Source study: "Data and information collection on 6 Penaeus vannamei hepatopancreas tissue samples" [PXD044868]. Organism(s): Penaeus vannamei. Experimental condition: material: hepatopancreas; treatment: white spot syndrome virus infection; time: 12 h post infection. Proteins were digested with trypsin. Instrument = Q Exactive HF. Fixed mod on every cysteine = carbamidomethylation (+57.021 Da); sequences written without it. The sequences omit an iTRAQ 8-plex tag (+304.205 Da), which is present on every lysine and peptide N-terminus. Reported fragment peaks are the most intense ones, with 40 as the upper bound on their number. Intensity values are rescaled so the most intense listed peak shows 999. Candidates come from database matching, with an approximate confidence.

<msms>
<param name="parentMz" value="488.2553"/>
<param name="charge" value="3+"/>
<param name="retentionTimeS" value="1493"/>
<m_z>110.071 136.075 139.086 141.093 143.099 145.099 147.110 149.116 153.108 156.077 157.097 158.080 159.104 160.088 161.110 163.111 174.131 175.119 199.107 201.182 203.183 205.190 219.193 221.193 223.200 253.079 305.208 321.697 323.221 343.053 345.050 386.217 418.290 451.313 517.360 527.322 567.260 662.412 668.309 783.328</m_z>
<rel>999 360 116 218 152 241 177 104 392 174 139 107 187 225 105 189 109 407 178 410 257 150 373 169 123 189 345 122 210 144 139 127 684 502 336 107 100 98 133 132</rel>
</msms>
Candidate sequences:
1. LVVDTGM(+15.99)HDR, 0.85
Mods: oxidation on M7
Formula: C54[13C]7H103N18[15N]O20S
Calculated mass: 1461.7553 Da
Precursor error: -7.6 ppm
Intensity explained: 28%
Protein's organism: Penaeus vannamei
Ions assigned: 110.071 imm H, 418.290 b1, 175.119 y1, 517.360 b2, 668.309 y6-CH4SO, 567.260 y5-CH4SO